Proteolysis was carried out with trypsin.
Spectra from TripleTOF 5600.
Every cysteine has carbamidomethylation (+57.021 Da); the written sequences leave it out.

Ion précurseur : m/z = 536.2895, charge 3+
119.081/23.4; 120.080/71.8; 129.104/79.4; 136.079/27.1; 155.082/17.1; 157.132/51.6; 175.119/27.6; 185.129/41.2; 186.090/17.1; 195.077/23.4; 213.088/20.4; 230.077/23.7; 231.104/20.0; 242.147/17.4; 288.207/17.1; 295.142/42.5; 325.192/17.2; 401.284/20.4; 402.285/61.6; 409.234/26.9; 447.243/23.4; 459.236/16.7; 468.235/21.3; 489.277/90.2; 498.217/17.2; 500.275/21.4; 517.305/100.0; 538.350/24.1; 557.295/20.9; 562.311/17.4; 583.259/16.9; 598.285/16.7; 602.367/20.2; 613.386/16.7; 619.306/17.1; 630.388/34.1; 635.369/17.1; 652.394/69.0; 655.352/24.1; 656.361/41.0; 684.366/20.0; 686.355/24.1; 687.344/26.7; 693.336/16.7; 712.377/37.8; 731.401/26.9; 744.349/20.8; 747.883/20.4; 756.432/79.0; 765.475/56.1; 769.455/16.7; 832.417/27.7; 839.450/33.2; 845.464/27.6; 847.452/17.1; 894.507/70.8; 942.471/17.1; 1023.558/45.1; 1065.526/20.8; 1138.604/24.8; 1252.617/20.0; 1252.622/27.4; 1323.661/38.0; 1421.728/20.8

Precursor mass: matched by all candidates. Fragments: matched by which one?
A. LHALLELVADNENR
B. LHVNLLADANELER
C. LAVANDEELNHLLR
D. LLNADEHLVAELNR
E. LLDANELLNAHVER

Selected: C, LAVANDEELNHLLR. b and y ions matched to peaks: 1 for A, 1 for B, 12 for C, 1 for D and 1 for E.

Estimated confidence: very high
Peak assignments: 157.132 is a2; 175.119 is y1; 185.129 is b2; 288.207 is y2; 401.284 is y3; 538.350 is y4; 635.369 is y5-NH3; 652.394 is y5; 765.475 is y6; 894.507 is y7; 1023.558 is y8; 1138.604 is y9; 1252.622 is y10; 1323.661 is y11